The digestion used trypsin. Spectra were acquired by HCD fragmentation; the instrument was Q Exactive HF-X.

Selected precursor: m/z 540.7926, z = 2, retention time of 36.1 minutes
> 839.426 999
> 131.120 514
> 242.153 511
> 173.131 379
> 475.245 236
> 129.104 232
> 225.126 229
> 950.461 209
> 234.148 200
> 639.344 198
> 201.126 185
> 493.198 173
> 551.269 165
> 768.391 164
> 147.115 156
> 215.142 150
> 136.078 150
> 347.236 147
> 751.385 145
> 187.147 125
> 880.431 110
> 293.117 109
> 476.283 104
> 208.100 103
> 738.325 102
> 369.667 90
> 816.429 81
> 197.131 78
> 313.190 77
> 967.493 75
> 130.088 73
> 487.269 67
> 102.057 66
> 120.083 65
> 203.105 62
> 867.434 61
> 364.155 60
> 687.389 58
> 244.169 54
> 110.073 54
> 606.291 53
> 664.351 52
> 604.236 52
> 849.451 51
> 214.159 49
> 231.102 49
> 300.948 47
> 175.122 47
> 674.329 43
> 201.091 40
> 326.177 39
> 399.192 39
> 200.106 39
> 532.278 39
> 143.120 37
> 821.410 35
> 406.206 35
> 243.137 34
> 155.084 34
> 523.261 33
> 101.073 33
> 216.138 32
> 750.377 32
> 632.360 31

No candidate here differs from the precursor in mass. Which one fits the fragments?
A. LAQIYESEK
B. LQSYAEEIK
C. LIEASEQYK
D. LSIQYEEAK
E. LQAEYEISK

LQAEYEISK, labeled E. The b and y ions that match come to 3 for A, 3 for B, 1 for C, 3 for D and 7 for E.

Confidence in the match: secure, 99%
Interpreted peaks:
  147.12 y1 +K
  234.15 y2 +S
  347.24 y3 +I
  476.28 y4 +E
  639.34 y5 +Y
  768.39 y6 +E
  839.43 y7 +A
  967.49 y8 +Q
  242.15 b2 +LQ
  313.19 b3 +A
  129.10 y1-H2O
  130.09 y1-NH3
  216.14 y2-H2O
  750.38 y6-H2O
  821.41 y7-H2O
  950.46 y8-NH3
  475.25 y8-H2O²⁺
  225.13 b2-NH3
  214.16 a2
  532.28 parent-NH3²⁺
  173.13 internal IS-CO
  200.11 internal QA
  201.09 internal AE
  201.13 internal IS
  215.14 internal EI-CO
  243.14 internal EI
  293.12 internal EY
  364.16 internal AEY
  406.21 internal YEI
  493.20 internal AEYE
  101.07 Imm-Q
  102.06 Imm-E
  136.08 Imm-Y